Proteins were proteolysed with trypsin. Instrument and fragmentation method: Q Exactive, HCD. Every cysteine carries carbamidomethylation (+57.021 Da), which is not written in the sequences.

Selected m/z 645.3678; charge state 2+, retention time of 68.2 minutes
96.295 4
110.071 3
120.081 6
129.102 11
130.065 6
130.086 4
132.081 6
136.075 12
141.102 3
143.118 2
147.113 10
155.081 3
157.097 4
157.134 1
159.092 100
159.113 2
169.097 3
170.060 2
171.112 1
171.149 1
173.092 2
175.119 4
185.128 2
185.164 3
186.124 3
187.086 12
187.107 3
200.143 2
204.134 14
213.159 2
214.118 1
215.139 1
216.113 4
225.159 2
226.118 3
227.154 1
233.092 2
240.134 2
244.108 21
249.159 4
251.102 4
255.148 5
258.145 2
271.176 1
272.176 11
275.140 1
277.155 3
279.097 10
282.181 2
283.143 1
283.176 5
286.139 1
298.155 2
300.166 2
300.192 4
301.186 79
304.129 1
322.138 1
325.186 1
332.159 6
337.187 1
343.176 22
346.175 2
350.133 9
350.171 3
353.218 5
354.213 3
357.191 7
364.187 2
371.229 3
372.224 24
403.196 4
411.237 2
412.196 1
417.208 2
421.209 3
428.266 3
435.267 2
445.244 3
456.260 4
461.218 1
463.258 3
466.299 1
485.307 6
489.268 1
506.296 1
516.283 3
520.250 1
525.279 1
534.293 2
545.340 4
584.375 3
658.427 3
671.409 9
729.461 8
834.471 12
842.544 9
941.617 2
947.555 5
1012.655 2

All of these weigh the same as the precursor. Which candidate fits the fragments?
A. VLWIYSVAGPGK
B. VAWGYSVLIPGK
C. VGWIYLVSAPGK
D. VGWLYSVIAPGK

Answer: D
Series b and y, matched ions: 4 for A, 5 for B, 10 for C and 12 for D.

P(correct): 0.99
Assignments: 147.113 = y1; 204.134 = y2; 301.186 = y3; 372.224 = y4; 485.307 = y5; 584.375 = y6; 671.409 = y7; 834.471 = y8; 947.555 = y9; 157.097 = b2; 343.176 = b3; 456.260 = b4; 130.086 = y1-NH3; 186.124 = y2-H2O; 187.107 = y2-NH3; 283.176 = y3-H2O; 354.213 = y4-H2O; 129.102 = a2; 428.266 = a4; 141.102 = int. AP-CO; 155.081 = int. PG; 157.134 = int. IA-CO; 169.097 = int. AP; 185.128 = int. IA; 185.164 = int. VI-CO; 213.159 = int. VI; 216.113 = int. GW-CO; 226.118 = int. APG; 233.092 = int. YS-H2O; 244.108 = int. GW; 249.159 = int. LY-CO; 251.102 = int. YS; 277.155 = int. LY; 282.181 = int. IAP; 300.192 = int. SVI; 332.159 = int. YSV-H2O; 346.175 = int. LYS-H2O; 350.171 = int. YSV; 357.191 = int. GWL; 364.187 = int. LYS; 371.229 = int. SVIA; 136.075 = immonium Y; 159.092 = immonium W
Probable second peptide in the scan: YDAVIALGTVIR (2+, m/z 645.88): 175.119 = y1; 279.097 = b2; 350.133 = b3; 545.340 = y5; 658.427 = y6; 729.461 = y7; 842.544 = y8; 941.617 = y9; 1012.655 = y10